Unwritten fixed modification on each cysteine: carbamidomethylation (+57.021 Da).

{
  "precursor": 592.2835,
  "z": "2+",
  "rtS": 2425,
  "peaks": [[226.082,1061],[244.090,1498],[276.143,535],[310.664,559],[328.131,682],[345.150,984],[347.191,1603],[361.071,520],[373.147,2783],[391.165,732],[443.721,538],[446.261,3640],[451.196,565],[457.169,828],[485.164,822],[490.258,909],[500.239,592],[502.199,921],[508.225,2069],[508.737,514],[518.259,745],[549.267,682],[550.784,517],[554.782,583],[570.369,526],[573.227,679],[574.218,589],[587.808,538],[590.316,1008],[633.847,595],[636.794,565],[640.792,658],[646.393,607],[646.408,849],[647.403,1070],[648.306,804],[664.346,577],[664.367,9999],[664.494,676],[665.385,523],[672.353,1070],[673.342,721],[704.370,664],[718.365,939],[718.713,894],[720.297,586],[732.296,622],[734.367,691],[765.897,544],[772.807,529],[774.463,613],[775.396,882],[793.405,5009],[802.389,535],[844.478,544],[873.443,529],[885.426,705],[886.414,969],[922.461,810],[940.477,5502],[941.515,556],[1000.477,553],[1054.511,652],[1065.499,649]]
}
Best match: ENFEAFVAEK, high
Mods: none
Calculated monoisotopic mass: 1182.5557 Da
Cleavages seen: 6 of 9
From protein: Dinitrogenase iron-molybdenum cofactor biosynthesis domain-containing protein (NEF87_001804, A0ABY6HPS6)
Residues: 102-111
Marked peaks:
664.367: y6
940.477: y8
793.405: y7
446.261: y4
373.147: b3-H2O
347.191: y3
244.090: b2
226.082: b2-H2O
502.199: b4-H2O
775.396: y7-H2O
922.461: y8-H2O
391.165: b3
573.227: b5-H2O
1054.511: y9
574.218: b5-NH3
720.297: b6-H2O

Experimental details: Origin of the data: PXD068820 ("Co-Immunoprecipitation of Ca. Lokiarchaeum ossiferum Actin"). Sampled organism(s): Candidatus Lokiarchaeum ossiferum. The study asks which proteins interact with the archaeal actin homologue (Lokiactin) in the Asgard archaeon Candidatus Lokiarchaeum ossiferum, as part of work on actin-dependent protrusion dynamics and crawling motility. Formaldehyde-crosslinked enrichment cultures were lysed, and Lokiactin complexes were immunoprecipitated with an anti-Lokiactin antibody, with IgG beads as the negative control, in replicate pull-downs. Conditions of this sample: material: formaldehyde-crosslinked cell lysate; treatment: anti-Lokiactin antibody pull-down; extract: immunoprecipitation, on-bead digest. Protease: trypsin. MS used: timsTOF HT.